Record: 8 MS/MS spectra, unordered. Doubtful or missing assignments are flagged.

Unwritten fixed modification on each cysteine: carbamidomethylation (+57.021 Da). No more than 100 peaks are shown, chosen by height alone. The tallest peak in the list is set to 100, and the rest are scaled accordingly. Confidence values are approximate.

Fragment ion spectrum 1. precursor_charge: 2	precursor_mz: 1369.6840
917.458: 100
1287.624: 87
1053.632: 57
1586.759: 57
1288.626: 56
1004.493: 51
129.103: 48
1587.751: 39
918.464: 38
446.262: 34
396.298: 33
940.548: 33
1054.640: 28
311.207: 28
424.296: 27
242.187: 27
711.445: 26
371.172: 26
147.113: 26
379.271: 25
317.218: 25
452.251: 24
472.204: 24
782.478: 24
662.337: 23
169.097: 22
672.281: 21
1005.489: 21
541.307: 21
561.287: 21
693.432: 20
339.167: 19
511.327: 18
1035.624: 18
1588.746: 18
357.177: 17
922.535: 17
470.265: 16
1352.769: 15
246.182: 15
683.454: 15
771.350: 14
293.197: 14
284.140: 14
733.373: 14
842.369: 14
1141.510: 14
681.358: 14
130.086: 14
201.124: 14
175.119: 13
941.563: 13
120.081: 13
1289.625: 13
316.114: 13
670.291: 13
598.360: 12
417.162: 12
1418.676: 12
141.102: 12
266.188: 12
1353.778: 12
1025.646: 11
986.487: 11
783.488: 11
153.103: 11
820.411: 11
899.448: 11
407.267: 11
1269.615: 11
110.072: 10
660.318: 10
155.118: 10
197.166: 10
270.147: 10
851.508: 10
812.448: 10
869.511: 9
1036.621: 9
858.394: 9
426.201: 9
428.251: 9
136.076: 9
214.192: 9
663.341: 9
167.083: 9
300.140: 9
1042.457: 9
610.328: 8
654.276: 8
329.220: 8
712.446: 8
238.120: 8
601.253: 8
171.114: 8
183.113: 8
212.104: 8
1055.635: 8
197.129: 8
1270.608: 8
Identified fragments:
ion	m/z
y1	147.113
y2	246.182
y3	317.218
y4	446.262
y5	561.287
y6	662.337
y7	733.373
y8	820.411
y9	917.458
y10	1004.493
y12	1287.624
y13	1418.676
y15	1586.759
b2	242.187
b3	329.220
y1-H2O	129.103
y1-NH3	130.086
y4-H2O	428.251
y9-H2O	899.448
y10-H2O	986.487
y12-H2O	1269.615
b3-H2O	311.207
b4-H2O	424.296
b5-H2O	511.327
b6-H3PO4	598.360
b7-H3PO4	711.445
b8-H3PO4	782.478
b9-H3PO4	869.511
b10-H3PO4	940.548
b11-H3PO4	1053.632
b14-H3PO4	1352.769
a2	214.192
internal PA-CO	141.102
internal PA	169.097
internal AV	171.114
internal LS-H2O	183.113
internal LS	201.124
internal PW	284.140
internal PAM	300.140
internal DEA	316.114
internal PSAT	357.177
internal PWS	371.172
internal ATDE	417.162
internal PSATD	472.204
y6+i	663.341
b7-H3PO4+i	712.446
b8-H3PO4+i	783.488
y9+i	918.464
y10+i	1005.489
b11-H3PO4+i	1054.640
b11-H3PO4+2i	1055.635
y12-H2O+i	1270.608
y12+i	1288.626
y12+2i	1289.625
b14-H3PO4+i	1353.778
y15+i	1587.751
y15+2i	1588.746
Proposed peptides:
* KLSISS[Phospho]IASALPAMPWSPSATDEAVK with an M+1 precursor (0.45)
* KLSIS[Phospho]SIASALPAMPWSPSATDEAVK with an M+1 precursor (0.35)
* KLSISSIAS[Phospho]ALPAMPWSPSATDEAVK with an M+1 precursor (0.10)
* KLS[Phospho]ISSIASALPAMPWSPSATDEAVK with an M+1 precursor (0.05)
Source protein: GTPase-activating protein GYP5 (NCU08499, Q7RUP0)
Protein positions: 202-227

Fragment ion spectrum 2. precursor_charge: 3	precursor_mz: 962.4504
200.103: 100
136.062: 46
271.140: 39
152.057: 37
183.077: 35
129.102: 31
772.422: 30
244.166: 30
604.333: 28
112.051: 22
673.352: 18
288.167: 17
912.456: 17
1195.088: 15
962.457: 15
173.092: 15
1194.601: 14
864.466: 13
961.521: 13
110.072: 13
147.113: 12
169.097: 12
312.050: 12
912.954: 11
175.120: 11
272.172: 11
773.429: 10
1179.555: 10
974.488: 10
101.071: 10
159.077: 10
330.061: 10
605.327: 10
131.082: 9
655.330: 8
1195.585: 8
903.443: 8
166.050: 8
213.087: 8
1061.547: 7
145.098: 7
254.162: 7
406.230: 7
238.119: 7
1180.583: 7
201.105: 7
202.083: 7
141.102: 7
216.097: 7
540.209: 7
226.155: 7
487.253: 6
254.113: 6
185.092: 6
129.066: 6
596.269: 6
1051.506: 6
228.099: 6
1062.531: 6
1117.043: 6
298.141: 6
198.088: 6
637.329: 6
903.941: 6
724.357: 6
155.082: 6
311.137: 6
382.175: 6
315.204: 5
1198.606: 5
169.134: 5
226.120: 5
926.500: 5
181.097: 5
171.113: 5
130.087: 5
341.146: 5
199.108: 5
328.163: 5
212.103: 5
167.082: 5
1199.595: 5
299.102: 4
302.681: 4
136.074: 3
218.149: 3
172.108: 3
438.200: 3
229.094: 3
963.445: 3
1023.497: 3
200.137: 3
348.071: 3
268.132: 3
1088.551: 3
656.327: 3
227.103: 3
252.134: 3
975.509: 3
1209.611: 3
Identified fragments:
ion	m/z
y1	147.113
y2	218.149
y4	406.230
y6	604.333
y8	772.422
b2	200.103
b3	271.140
y1-H2O	129.102
y1-NH3	130.087
y10-H3PO4	926.500
y13-H3PO4	1209.611
y19-H3PO4²⁺	974.488
y21-H3PO4²⁺	1088.551
b2-NH3	183.077
b3-NH3	254.113
b4-NH3	382.175
a2	172.108
internal QAQ	328.163
internal QPD	341.146
imm Q	101.071
b2+i	201.105
y8+i	773.429
Proposed peptides:
* AQAQPDVEPERVEQPGEAT[Phospho]PAPTSTAK with an M+1 precursor (0.90)
Molecular formula: C118H191N34O48P
Intensity explained: 35%
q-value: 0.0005
Source protein: Myb transcription factor (NCU02315, V5ILL9)
Protein positions: 494-520
Residues the ladder does not order: A1-Q2, Q4-T19, P20-A21, P22-T23, S24-T25

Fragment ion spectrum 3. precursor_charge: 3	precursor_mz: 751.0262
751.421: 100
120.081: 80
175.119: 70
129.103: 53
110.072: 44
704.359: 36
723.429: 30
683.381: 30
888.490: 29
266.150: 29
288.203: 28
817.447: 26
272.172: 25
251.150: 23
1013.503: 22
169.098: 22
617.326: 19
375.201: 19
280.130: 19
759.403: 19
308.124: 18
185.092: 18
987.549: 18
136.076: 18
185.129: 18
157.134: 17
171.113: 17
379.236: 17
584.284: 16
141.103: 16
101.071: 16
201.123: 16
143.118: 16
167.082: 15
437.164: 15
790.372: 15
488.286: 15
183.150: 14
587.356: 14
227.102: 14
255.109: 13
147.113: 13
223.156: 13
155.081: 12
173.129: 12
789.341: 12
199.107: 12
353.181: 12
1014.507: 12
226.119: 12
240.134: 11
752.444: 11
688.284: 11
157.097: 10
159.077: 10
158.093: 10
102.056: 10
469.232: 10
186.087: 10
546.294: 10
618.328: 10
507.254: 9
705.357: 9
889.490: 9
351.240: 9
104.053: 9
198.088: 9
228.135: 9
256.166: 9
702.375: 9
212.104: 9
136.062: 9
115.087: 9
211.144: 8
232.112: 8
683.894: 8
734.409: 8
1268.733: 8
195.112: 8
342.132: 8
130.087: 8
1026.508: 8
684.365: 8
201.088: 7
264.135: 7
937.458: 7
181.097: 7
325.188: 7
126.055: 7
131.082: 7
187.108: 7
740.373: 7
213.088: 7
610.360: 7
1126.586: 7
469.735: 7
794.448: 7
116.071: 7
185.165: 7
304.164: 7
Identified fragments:
ion	m/z
y1	175.119
y2	304.164
y3	375.201
y4	488.286
y5	587.356
y6	702.375
y7	759.403
b2	251.150
b5	584.284
b7	740.373
b10	1026.508
y1-NH3	158.093
y6-H2O	684.365
y10-H3PO4	1013.503
y10-H3PO4²⁺	507.254
y11-H3PO4	1126.586
b9-H2O	937.458
b9-H2O²⁺	469.232
a2	223.156
imm Q	101.071
imm E	102.056
imm H	110.072
imm F	120.081
b9-H2O²⁺+i	469.735
y10-H3PO4+i	1014.507
Proposed peptides:
* HLFGEVGQSALGS[Phospho]QGDVIAER with an M+1 precursor (0.98)
Molecular formula: C93H149N28O35P
Intensity explained: 29%
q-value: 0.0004
Source protein: non-specific serine/threonine protein kinase (mus-59, Q7SCY3)
Protein positions: 680-700
Residues the ladder does not order: H1-L2, F3-E5, V6-G7, Q8-A10, L11-Q14

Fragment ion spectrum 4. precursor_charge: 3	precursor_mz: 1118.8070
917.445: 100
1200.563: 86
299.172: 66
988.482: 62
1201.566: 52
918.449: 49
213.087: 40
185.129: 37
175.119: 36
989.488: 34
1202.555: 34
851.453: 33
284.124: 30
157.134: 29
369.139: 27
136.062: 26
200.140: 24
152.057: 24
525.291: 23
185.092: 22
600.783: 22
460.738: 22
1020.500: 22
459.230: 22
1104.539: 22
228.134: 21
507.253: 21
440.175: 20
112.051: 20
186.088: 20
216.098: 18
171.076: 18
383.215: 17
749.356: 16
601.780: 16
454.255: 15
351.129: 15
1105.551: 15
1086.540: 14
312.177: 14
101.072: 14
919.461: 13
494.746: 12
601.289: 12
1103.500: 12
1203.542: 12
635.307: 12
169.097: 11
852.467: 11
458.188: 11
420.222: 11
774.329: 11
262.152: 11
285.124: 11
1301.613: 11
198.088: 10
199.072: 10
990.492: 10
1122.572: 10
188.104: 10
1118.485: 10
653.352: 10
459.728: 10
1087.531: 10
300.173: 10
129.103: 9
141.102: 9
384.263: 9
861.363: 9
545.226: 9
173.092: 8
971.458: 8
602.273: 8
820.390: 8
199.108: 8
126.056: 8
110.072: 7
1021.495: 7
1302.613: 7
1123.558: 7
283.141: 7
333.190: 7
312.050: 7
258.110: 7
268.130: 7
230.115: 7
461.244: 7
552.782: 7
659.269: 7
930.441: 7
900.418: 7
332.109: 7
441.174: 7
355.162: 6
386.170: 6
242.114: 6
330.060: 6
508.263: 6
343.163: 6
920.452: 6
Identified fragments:
ion	m/z
y1	175.119
y2	312.177
y3	383.215
y4	454.255
y5	525.291
y6	653.352
y8	851.453
y11	1122.572
b2	216.098
y5-NH3	508.263
y9-H2O²⁺	460.738
y11-H2O²⁺	552.782
b2-H2O	198.088
b2-NH3	199.072
b4-H2O	386.170
b5-NH3	458.188
b6-NH3	545.226
b7-H2O	659.269
a1	101.072
a2	188.104
precursor³⁺	1118.485
internal AGG	186.088
internal SDE	332.109
imm H	110.072
y9-H2O²⁺+i	461.244
Proposed peptides:
* QSSTASDESVEAVS[Phospho]PTSSAGGTDPSSPTQAAAHR with an M+1 precursor (0.35)
* QSSTASDES[Phospho]VEAVSPTSSAGGTDPSSPTQAAAHR with an M+1 precursor (0.20)
* QSSTASDESVEAVSPTSSAGGTDPSS[Phospho]PTQAAAHR with an M+1 precursor (0.15)
* QSSTASDESVEAVSPTSSAGGT[Phospho]DPSSPTQAAAHR with an M+1 precursor (0.05)

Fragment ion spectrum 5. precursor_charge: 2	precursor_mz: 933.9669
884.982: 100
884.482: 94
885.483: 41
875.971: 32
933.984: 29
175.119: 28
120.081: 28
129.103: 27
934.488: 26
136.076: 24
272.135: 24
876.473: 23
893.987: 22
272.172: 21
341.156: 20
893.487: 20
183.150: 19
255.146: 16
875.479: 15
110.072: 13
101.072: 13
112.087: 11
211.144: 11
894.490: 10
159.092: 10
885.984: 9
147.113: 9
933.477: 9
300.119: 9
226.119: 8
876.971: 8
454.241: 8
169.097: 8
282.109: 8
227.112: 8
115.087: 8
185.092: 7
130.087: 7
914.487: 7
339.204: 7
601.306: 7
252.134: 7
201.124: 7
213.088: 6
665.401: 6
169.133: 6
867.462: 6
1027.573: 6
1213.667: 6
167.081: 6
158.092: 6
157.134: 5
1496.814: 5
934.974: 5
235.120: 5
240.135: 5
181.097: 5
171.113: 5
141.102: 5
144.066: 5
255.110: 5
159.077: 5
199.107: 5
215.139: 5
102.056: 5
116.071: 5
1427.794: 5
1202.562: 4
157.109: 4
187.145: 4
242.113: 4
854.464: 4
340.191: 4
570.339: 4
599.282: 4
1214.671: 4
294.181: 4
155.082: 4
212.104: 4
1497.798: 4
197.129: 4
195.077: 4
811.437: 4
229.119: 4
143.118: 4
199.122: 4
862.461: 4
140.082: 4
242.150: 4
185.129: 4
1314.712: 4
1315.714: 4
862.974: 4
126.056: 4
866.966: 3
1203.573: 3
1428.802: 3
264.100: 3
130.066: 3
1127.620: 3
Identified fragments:
ion	m/z
y1	175.119
y2	272.172
y5	570.339
y8	914.487
y9	1027.573
y11	1213.667
y12	1314.712
y13	1427.794
b2	272.135
y1-H2O	157.109
y1-NH3	158.092
y2-NH3	255.146
b2-NH3	255.110
b3-H3PO4	341.156
b4-H3PO4	454.241
b8-H3PO4	854.464
b14-H3PO4	1496.814
precursor-H3PO4²⁺	884.482
internal AGL	242.150
internal LQP	339.204
imm Q	101.072
imm R-NH3	112.087
imm W	159.092
precursor-H3PO4²⁺+i	884.982
precursor-H3PO4²⁺+2i	885.483
precursor-H3PO4²⁺+3i	885.984
y11+i	1214.671
y12+i	1315.714
y13+i	1428.802
Proposed peptides:
* RDS[Phospho]LTSVLSWAGLQPR with an M+1 precursor (0.99)
Molecular formula: C78H129N24O27P
Intensity explained: 44%
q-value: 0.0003
Source protein: Uncharacterized protein (NCU04291, Q1K780)
Protein positions: 18-33
Residues the ladder does not order: R1-D2, S6-V7, S9-A11, G12-Q14

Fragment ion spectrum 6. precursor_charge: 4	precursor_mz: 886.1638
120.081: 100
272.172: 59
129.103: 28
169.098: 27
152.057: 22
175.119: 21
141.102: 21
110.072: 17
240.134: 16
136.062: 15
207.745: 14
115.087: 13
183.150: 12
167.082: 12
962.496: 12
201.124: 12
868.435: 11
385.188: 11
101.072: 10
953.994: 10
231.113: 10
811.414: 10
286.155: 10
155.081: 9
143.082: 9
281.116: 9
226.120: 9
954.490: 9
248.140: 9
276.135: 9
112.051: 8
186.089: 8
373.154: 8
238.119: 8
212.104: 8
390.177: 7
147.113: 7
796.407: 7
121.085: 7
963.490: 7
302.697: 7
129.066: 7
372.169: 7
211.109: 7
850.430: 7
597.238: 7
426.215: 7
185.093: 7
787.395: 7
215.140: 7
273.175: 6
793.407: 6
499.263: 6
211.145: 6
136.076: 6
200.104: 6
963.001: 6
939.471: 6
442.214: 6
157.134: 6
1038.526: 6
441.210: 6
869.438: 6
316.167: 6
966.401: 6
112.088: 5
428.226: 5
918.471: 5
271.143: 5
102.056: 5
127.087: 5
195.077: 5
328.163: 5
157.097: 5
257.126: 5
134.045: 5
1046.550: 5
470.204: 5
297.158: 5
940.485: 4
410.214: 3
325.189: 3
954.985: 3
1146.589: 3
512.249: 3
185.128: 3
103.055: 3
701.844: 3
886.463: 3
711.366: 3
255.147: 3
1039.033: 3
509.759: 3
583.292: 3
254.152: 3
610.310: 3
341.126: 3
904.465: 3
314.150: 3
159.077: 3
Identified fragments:
ion	m/z
y1	175.119
y2	272.172
y5	597.238
y9	966.401
b2	276.135
b3	390.177
b10³⁺	428.226
b17²⁺	962.496
b19²⁺	1046.550
y2-NH3	255.147
y5-H3PO4	499.263
y8-H3PO4	811.414
y9-H3PO4	868.435
y10-H3PO4	939.471
b3-H2O	372.169
b3-NH3	373.154
b4-NH3	470.204
b5-NH3	583.292
b14-NH3²⁺	796.407
b16-NH3²⁺	918.471
b17-NH3²⁺	953.994
a1	101.072
a2	248.140
internal PG-CO	127.087
internal GA	129.066
internal AP-CO	141.102
internal PG	155.081
internal PS-CO	157.097
internal AS	159.077
internal PS-H2O	167.082
internal AP	169.098
internal PL-CO	183.150
internal PS	185.093
internal QA	200.104
internal PL	211.145
internal NP	212.104
internal PGA	226.120
internal APA	240.134
internal PFA	316.167
internal NPL	325.189
imm E	102.056
imm H	110.072
imm R-NH3	112.088
imm F	120.081
imm F+i	121.085
y2+i	273.175
y9-H3PO4+i	869.438
b17-NH3²⁺+i	954.490
b17-NH3²⁺+2i	954.985
b17²⁺+i	963.001
Proposed peptides:
* QFNPLIHEFRPGATPFAPAFS[Phospho]PAGPSQASS[Phospho]PR with an M+2 precursor (0.80)
* QFNPLIHEFRPGATPFAPAFS[Phospho]PAGPSQAS[Phospho]SPR with an M+2 precursor (0.05)
Source protein: LsmAD domain-containing protein (NCU05400, Q1K8R9)
Protein positions: 669-700

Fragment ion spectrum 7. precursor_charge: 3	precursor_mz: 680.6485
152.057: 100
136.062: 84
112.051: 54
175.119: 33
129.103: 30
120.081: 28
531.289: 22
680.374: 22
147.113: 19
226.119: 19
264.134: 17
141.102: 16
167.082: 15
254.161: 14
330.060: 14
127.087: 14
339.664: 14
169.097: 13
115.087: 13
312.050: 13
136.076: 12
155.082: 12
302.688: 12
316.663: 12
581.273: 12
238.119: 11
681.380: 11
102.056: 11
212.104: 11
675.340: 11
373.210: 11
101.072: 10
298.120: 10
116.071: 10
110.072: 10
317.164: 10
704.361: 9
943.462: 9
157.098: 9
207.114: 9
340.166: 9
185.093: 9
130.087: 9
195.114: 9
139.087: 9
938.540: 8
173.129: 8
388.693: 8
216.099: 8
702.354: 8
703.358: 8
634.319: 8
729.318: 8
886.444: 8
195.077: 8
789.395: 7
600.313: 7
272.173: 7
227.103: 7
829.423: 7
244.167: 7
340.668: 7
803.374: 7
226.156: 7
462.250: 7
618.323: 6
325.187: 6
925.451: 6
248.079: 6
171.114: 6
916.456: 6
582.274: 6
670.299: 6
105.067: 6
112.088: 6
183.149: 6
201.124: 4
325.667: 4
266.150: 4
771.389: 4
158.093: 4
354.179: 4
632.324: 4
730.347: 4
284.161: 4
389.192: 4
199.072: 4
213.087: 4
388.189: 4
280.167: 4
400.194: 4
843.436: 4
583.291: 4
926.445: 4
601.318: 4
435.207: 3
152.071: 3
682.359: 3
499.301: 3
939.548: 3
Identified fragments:
ion	m/z
y1	175.119
y5	531.289
y5²⁺	266.150
y6	618.323
y7	675.340
y8	789.395
y9	886.444
y10	943.462
b2	254.161
b6	730.347
y1-NH3	158.093
y6-H2O	600.313
y8-H2O	771.389
y9-NH3²⁺	435.207
y10-H2O	925.451
b5-H2O	583.291
b7-H3PO4²⁺	400.194
imm E	102.056
imm R-NH3	112.088
y6-H2O+i	601.318
Proposed peptides:
* RPISM[Oxidation]ES[Phospho]VVGPNGSPASTR with an M+2 precursor (0.85)
Molecular formula: C80H137N26O32PS
Intensity explained: 15%
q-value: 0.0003
Source protein: AMI1 protein (eat-3, Q7SDY4)
Protein positions: 778-796
Residues the ladder does not order: R1-P2, I3-E6, S7-V9, P15-T18

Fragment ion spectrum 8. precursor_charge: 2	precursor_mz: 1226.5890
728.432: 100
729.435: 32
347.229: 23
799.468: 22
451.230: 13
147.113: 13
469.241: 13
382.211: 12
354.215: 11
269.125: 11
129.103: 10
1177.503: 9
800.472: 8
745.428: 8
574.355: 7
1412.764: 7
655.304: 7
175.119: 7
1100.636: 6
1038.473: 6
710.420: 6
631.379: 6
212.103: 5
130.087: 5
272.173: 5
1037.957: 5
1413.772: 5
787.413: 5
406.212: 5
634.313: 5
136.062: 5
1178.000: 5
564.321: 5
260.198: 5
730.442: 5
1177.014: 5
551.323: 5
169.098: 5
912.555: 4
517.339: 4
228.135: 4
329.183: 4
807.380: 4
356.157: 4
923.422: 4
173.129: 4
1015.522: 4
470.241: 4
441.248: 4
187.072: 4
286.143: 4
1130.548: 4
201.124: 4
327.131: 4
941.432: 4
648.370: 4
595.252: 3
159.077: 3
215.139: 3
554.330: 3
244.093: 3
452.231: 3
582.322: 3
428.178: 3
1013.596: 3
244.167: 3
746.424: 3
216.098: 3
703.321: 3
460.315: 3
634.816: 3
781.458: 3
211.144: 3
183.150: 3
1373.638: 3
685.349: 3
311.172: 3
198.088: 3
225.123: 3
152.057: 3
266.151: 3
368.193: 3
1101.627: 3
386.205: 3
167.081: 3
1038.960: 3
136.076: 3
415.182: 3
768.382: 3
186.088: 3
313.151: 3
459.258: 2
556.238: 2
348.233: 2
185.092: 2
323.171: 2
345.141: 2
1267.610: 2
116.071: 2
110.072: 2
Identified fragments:
ion	m/z
y1	147.113
y2	260.198
y3	347.229
y4	460.315
y5	517.339
y6	574.355
y7	631.379
y8	728.432
y9	799.468
y10	912.555
y11	1013.596
y12	1100.636
y15	1412.764
b3	228.135
b4	329.183
b5	386.205
y1-H2O	129.103
y1-NH3	130.087
y8-H2O	710.420
y9-H2O	781.458
b4-H2O	311.172
b5-H2O	368.193
b6-H2O	469.241
b8-H2O	655.304
b11-H3PO4	941.432
internal TG	159.077
internal PS-H2O	167.081
internal AP	169.098
internal IS-CO	173.129
internal PS	185.092
internal GQ	186.088
internal GE	187.072
internal SQ-H2O	198.088
internal IS	201.124
internal PGG	212.103
internal IT	215.139
internal SQ	216.098
internal GEG	244.093
internal PGGG	269.125
internal PSQ	313.151
internal GTGE	345.141
internal PGGGI	382.211
y3+i	348.233
b6-H2O+i	470.241
y8+i	729.435
y8+2i	730.442
y9+i	800.472
y15+i	1413.772
Proposed peptides:
* GGITGTGEGQT[Phospho]PSQSTLAPGGGISIK with an M+1 precursor (0.80)
* GGITGT[Phospho]GEGQTPSQSTLAPGGGISIK with an M+1 precursor (0.15)
Source protein: Mediator of RNA polymerase II transcription subunit 16 (MED16, Q7SCK1)
Protein positions: 997-1022

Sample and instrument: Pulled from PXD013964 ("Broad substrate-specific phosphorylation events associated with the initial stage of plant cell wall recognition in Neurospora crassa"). This sample is of Neurospora crassa origin. Proteolysis: trypsin. The mass spectrometer used for acquisition was Q Exactive.